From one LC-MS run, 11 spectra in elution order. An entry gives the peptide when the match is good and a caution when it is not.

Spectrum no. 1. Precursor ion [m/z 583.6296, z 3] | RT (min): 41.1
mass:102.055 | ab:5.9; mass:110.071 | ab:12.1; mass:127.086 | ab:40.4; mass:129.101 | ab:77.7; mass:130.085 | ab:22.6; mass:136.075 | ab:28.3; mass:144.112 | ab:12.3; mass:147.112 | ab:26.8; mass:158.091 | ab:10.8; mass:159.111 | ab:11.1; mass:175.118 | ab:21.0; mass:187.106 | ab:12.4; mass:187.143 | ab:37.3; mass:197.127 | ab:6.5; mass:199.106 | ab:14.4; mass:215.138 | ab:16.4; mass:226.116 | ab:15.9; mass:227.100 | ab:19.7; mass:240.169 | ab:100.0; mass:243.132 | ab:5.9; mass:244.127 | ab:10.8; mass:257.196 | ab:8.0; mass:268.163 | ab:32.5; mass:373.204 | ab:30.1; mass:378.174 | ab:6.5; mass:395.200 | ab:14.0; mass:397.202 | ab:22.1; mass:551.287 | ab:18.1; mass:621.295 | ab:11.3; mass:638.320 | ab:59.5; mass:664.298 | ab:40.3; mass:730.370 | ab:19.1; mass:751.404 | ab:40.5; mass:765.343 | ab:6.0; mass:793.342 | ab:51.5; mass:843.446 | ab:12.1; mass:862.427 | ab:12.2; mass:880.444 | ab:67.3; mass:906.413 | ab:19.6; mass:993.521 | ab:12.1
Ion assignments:
- 102.055: imm. E
- 129.101: y_1-H2O
- 130.085: y_1-NH3
- 136.075: imm. Y
- 147.112: y_1
- 187.106: y_3^2
- 244.127: y_4^2
- 373.204: y_3
- 664.298: b_5
- 730.370: y_6
- 765.343: a_6
- 793.342: b_6
- 843.446: y_7
- 906.413: b_7
Best match: [+43.0058]-SVRYDELLDKNPEK
Est. probability: 70%
Not ruled out: something unlisted, probability 30%

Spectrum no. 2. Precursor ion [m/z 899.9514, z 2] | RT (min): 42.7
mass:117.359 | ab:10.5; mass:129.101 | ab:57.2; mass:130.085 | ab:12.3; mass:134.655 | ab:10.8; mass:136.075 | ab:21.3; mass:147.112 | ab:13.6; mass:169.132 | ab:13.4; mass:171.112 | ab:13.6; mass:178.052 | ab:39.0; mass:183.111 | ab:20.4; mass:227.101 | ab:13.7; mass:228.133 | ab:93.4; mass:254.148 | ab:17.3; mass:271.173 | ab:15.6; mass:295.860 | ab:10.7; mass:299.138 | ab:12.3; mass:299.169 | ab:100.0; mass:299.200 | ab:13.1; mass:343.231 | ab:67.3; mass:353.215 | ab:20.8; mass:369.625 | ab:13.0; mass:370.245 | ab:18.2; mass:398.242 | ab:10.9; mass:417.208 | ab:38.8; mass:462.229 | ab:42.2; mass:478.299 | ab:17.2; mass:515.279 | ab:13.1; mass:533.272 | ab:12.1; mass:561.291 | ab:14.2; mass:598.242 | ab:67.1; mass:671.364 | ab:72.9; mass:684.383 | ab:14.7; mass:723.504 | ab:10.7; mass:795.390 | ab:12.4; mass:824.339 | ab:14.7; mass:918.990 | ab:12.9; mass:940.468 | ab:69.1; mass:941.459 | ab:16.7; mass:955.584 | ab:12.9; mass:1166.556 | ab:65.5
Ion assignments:
- 129.101: y_1-H2O
- 130.085: y_1-NH3
- 136.075: imm. Y
- 147.112: y_1
- 171.112: int(VA)
- 227.101: int(PE)
- 228.133: b_3
- 271.173: a_4
- 299.169: b_4
- 343.231: y_3
- 370.245: a_5
- 398.242: b_5
- 462.229: y_10-NH3^2
- 515.279: y_5
- 671.364: y_7
- 940.468: y_10
- 1166.556: y_12
Best match: AGVAVYAPEPGN[+0.9840]GVGDPVK with an M+1 precursor
Est. probability: 75%
Not ruled out: something unlisted, probability 25%

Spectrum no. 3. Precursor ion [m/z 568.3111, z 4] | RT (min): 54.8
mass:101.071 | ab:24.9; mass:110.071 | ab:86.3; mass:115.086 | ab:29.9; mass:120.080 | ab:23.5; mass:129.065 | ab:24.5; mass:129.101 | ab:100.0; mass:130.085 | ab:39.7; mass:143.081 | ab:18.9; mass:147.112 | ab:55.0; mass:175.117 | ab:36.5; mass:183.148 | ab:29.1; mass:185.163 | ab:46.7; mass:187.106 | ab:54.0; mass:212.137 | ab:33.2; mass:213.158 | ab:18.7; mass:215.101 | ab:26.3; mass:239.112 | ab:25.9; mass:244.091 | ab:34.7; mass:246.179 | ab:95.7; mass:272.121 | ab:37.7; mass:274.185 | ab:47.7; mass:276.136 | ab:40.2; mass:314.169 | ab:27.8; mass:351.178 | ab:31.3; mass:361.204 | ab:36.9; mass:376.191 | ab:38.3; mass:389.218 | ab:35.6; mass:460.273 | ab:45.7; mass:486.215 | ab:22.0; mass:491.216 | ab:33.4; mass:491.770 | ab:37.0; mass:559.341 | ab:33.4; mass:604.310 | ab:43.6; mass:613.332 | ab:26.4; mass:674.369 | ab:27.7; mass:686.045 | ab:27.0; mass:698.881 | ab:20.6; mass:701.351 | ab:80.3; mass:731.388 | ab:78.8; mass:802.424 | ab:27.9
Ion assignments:
- 101.071: int(GA-CO)
- 110.071: imm. H
- 115.086: int(AA-CO)
- 129.065: int(GA)
- 129.101: y_1-H2O
- 130.085: y_1-NH3
- 143.081: int(AA)
- 147.112: y_1
- 187.106: int(VS)
- 212.137: b_2-CH4SO
- 215.101: int(DV)
- 239.112: int(TH)
- 244.091: int(AGD)
- 246.179: y_2
- 272.121: int(GDV)
- 276.136: b_2
- 314.169: int(DVV)
- 361.204: y_3
- 389.218: b_3
- 460.273: y_4
- 491.770: b_8^2
- 559.341: y_5
- 613.332: b_11^2
- 674.369: y_6
- 731.388: y_7
- 802.424: y_8
Best match: M[+15.9949]KIILTHEVSGLGAAGDVVDVK with an M+2 precursor
Est. probability: 99%

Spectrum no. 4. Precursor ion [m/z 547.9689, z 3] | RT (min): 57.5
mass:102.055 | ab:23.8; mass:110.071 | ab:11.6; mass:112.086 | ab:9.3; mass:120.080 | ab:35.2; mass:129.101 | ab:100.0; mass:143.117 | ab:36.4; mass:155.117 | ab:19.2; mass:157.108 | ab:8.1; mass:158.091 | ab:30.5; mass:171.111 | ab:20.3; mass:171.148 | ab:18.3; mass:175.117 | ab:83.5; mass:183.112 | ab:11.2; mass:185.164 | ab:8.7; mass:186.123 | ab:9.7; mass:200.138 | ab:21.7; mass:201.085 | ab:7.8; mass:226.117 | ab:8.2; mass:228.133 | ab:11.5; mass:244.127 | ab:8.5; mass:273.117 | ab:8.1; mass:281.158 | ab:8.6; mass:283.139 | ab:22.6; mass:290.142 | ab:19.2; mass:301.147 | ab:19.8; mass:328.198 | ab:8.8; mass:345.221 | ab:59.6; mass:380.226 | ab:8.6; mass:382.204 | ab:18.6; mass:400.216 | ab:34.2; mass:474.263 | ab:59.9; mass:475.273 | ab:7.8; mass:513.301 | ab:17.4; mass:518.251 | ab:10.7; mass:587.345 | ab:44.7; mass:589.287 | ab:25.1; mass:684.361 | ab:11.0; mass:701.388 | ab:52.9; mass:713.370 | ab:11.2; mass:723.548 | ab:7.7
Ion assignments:
- 102.055: imm. E
- 112.086: imm. R-NH3
- 143.117: int(GL-CO)
- 157.108: y_1-H2O
- 158.091: y_1-NH3
- 171.111: int(GL)
- 175.117: y_1
- 186.123: int(GK)
- 200.138: int(NL-CO)
- 201.085: int(AE)
- 228.133: int(NL)
- 283.139: b_3-H2O
- 301.147: b_3
- 328.198: y_3-NH3
- 345.221: y_3
- 382.204: b_4-H2O
- 400.216: b_4
- 474.263: y_4
- 513.301: b_5
- 587.345: y_5
- 684.361: y_6-NH3
- 701.388: y_6
- 713.370: b_7
Best match: DGKVIAENLNIEGLR with an M+1 precursor
Est. probability: 99%

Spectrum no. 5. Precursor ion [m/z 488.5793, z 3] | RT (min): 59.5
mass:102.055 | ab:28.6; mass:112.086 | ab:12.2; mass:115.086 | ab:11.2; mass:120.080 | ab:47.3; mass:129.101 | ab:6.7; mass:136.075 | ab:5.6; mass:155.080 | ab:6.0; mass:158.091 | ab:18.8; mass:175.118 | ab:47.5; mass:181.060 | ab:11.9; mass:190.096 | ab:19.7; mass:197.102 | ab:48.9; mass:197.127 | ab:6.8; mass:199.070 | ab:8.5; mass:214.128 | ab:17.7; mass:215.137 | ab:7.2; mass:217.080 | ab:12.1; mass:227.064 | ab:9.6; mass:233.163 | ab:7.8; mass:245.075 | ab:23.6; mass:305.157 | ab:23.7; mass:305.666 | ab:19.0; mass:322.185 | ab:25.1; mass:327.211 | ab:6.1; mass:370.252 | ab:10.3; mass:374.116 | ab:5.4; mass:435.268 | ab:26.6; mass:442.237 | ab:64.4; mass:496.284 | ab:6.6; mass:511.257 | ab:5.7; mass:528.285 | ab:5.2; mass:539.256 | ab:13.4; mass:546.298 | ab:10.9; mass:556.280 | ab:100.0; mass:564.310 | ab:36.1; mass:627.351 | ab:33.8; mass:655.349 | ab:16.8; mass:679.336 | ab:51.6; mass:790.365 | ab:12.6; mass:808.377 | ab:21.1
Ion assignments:
- 102.055: imm. E
- 112.086: imm. R-NH3
- 120.080: imm. F
- 158.091: y_1-NH3
- 175.118: y_1
- 197.102: b_2-NH3
- 214.128: b_2
- 217.080: int(ED-CO)
- 227.064: int(ED-H2O)
- 245.075: int(ED)
- 305.157: y_2-NH3
- 322.185: y_2
- 327.211: b_3
- 374.116: int(EDE)
- 435.268: y_3
- 442.237: b_4
- 528.285: a_5
- 539.256: b_5-NH3
- 546.298: y_4-H2O
- 556.280: b_5
- 564.310: y_4
- 627.351: a_6
- 655.349: b_6
- 679.336: y_5
- 790.365: y_6-H2O
- 808.377: y_6
Best match: GRLDNVEDELFR with an M+1 precursor
Est. probability: 99%

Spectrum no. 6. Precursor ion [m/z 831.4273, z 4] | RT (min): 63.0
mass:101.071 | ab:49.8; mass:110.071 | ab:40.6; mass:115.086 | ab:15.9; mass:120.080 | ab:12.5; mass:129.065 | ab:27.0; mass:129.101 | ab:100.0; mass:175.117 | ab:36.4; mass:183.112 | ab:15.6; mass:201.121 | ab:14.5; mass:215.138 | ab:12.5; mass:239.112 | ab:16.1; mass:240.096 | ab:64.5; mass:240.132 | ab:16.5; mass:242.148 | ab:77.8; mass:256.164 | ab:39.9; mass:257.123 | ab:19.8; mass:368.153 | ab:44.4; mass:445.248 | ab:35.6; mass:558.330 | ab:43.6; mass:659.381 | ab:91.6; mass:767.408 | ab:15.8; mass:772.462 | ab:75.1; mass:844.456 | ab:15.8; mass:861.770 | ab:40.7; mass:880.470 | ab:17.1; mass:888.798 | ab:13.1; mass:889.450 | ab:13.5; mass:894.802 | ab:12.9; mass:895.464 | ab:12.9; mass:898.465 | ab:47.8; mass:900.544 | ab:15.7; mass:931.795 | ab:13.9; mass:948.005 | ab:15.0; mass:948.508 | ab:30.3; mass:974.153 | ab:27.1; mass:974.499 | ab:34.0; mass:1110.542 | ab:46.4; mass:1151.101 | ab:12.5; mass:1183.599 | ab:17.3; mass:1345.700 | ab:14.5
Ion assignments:
- 101.071: imm. Q
- 110.071: imm. H
- 115.086: a_2
- 175.117: y_1
- 256.164: b_3
- 445.248: y_4
- 558.330: y_5
- 659.381: y_6
- 772.462: y_7
- 900.544: y_8
- 948.005: y_17^2
- 948.508: y_17^2 isotope
- 1183.599: y_21^2
Best match: AALQQQVTDLETQHATLQGEEEKLTLAAQR with an M+2 precursor
Est. probability: 65%
Not ruled out: AALQ[+0.9840]QQVTDLETQHATLQGEEEKLTLAAQR with an M+1 precursor, probability 5%; AALQQ[+0.9840]QVTDLETQHATLQGEEEKLTLAAQR with an M+1 precursor, probability 5%; AALQQQ[+0.9840]VTDLETQHATLQGEEEKLTLAAQR with an M+1 precursor, probability 5%; something unlisted, probability 20%
A deamidated peptide is hard to tell from a heavier isotope of the unmodified one.

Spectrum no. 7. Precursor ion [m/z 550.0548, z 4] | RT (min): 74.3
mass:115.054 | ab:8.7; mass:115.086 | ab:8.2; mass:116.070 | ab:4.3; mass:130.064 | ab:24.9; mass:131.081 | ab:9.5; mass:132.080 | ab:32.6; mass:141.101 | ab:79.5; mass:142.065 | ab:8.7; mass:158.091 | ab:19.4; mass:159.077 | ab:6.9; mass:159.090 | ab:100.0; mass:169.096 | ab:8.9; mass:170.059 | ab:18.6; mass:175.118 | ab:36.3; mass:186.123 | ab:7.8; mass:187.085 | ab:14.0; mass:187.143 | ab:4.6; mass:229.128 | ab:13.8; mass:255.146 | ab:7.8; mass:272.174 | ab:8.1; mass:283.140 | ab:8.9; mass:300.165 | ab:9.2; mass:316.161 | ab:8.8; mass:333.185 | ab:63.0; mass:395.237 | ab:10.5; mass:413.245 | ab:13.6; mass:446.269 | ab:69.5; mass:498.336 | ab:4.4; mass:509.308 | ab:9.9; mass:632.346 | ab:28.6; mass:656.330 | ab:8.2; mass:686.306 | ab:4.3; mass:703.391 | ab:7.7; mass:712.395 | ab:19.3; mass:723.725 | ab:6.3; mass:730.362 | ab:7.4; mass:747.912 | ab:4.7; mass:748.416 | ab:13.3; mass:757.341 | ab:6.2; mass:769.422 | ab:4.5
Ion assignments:
- 131.081: int(SA-CO)
- 158.091: y_1-NH3
- 159.077: int(SA)
- 159.090: imm. W
- 175.118: y_1
- 186.123: b_1
- 229.128: y_2-NH3
- 272.174: a_2
- 283.140: b_2-NH3
- 300.165: b_2
- 316.161: y_3-NH3
- 333.185: y_3
- 395.237: b_3-H2O
- 413.245: b_3
- 446.269: y_4
- 509.308: b_4-NH3
- 632.346: y_5
- 703.391: y_6
- 712.395: b_12^2
- 730.362: y_13^2
- 747.912: b_13^2
Best match: [+57.0215]-KNLLLVVDRADEAAWLSAR
Est. probability: 85%
Not ruled out: something unlisted, probability 15%

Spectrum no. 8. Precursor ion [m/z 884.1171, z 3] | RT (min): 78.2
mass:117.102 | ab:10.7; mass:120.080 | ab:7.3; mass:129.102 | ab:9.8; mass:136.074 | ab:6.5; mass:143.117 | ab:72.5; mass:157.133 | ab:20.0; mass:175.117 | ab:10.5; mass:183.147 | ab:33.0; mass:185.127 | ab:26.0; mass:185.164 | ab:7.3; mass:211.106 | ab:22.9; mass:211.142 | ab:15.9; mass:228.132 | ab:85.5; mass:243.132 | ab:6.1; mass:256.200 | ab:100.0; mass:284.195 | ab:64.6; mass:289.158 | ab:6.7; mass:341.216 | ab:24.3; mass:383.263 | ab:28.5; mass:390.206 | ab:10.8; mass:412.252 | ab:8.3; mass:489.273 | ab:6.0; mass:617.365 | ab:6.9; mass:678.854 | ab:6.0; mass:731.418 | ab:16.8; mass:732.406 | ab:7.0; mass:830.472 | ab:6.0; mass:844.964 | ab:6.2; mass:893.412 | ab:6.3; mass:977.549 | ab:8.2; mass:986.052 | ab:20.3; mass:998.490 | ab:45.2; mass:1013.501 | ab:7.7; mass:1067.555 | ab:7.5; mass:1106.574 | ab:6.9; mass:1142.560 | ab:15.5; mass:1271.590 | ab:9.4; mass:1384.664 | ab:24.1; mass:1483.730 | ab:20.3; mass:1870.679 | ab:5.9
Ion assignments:
- 120.080: imm. F
- 136.074: imm. Y
- 175.117: y_1
- 211.106: b_2-NH3
- 228.132: b_2
- 289.158: y_3
- 341.216: b_3
- 390.206: y_4
- 412.252: b_4
- 489.273: y_5
- 617.365: y_6
- 678.854: y_12^2
- 731.418: y_7
- 830.472: y_8
- 893.412: y_17^2
- 977.549: y_9
- 998.490: y_19^2
- 1106.574: y_10
Best match: VQIAIEPIEGGDASYEFVNKVTGGR with an M+1 precursor
Est. probability: 99%

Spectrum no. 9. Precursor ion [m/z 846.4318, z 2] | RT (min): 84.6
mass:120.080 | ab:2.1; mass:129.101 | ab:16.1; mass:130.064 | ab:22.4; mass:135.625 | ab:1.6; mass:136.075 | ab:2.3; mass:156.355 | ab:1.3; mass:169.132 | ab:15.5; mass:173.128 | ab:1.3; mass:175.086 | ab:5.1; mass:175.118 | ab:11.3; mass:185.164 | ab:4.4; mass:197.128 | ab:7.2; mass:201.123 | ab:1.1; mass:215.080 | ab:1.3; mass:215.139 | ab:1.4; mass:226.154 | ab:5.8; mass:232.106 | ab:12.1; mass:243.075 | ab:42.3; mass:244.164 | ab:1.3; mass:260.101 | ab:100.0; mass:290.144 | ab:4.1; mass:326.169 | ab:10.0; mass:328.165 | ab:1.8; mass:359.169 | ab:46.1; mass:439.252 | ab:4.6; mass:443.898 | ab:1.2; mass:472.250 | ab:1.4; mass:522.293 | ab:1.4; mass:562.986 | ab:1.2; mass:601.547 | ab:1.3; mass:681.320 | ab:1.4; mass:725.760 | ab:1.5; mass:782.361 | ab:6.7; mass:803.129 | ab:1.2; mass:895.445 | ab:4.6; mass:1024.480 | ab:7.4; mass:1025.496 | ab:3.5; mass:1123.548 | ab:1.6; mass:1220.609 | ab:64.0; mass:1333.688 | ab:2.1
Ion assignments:
- 136.075: imm. Y
- 169.132: int(PV-CO)
- 173.128: int(TV-CO)
- 175.118: y_1
- 197.128: int(PV)
- 201.123: int(TV)
- 215.139: int(IT)
- 232.106: a_2
- 260.101: b_2
- 290.144: y_2
- 326.169: int(PVE)
- 359.169: b_3
- 439.252: int(IPVE)
- 472.250: b_4
- 681.320: y_5
- 782.361: y_6
- 895.445: y_7
- 1024.480: y_8
- 1123.548: y_9
- 1220.609: y_10
- 1333.688: y_11
Best match: GW[+15.9949]VIPVEITVYEDR
Est. probability: 75%
Not ruled out: something unlisted, probability 25%

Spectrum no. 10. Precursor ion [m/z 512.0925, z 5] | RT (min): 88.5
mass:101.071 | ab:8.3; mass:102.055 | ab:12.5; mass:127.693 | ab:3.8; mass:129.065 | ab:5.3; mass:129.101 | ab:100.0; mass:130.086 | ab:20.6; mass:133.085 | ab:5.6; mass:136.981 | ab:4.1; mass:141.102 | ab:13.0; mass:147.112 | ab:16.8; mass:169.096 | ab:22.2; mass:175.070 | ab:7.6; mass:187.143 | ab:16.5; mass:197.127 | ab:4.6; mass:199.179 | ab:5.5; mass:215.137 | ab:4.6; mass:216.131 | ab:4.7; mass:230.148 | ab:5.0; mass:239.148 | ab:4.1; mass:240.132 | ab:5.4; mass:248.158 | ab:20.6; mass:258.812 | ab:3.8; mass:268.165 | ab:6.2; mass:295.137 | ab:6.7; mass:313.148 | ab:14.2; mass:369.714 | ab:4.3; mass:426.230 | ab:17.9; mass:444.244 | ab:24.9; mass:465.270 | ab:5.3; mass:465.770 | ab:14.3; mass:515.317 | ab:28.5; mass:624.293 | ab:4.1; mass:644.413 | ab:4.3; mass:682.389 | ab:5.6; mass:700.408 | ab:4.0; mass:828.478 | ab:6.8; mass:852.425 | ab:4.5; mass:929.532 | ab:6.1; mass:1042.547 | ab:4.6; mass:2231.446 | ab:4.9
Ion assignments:
- 101.071: imm. Q
- 102.055: imm. E
- 129.101: y_1-H2O
- 130.086: y_1-NH3
- 147.112: y_1
- 175.070: a_2
- 215.137: y_6^3
- 230.148: y_2-H2O
- 248.158: y_2
- 268.165: int(PAV)
- 313.148: b_3-H2O
- 426.230: b_4-H2O
- 444.244: b_4
- 465.270: y_9^2
- 465.770: y_9^2 isotope
- 515.317: y_5
- 828.478: y_8
- 929.532: y_9
Best match: DSKLIEGAIRDLTTITGQKPAVTK with an M+1 precursor
Est. probability: 90%

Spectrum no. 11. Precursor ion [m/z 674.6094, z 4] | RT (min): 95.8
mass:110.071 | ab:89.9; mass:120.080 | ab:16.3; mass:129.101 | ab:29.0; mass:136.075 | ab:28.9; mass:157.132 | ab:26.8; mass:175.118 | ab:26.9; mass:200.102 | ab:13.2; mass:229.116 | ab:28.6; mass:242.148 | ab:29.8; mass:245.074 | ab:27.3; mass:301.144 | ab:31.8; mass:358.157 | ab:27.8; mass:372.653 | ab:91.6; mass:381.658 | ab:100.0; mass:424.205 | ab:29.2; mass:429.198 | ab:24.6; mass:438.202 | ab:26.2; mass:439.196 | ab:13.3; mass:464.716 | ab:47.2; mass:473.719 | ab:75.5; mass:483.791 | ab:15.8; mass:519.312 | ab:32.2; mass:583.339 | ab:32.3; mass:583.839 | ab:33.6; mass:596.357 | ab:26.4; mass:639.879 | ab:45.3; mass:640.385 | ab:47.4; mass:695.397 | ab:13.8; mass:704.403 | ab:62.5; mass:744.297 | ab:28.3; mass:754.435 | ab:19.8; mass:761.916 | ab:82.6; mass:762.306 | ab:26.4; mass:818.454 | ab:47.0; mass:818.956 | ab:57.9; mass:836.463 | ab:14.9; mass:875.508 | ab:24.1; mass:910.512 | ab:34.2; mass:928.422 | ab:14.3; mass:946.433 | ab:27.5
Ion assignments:
- 110.071: imm. H
- 175.118: y_1
- 200.102: int(QA)
- 229.116: int(DI)
- 242.148: int(LQ)
- 245.074: int(DE)
- 358.157: int(LDE)
- 372.653: b_7-H2O^2
- 381.658: b_7^2
- 429.198: b_8-H2O^2
- 438.202: b_8^2
- 464.716: b_9-H2O^2
- 473.719: b_9^2
- 483.791: y_9^2
- 519.312: y_10^2
- 583.339: y_11^2
- 583.839: y_11^2 isotope
- 596.357: y_5
- 639.879: y_12^2
- 640.385: y_12^2 isotope
- 695.397: y_13-H2O^2
- 704.403: y_13^2
- 744.297: b_7-H2O
- 754.435: y_7
- 761.916: y_14^2
- 762.306: b_7
- 818.454: y_15^2
- 818.956: y_15^2 isotope
- 836.463: y_8-NH3
- 910.512: y_17^2
- 928.422: b_9-H2O
- 946.433: b_9
Best match: EGHSVHDIALLDELQAIVGTPARPR with an M+1 precursor
Est. probability: 99%

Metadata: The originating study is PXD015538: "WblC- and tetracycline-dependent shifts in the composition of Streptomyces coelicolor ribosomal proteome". organism=Streptomyces coelicolor A3(2). Recorded for this sample: strain: A3(2); material: 70S ribosome fraction; genotype: wild type; treatment: untreated. For digestion, trypsin was used. Tandem mass spectra were obtained on Q Exactive by means of HCD fragmentation.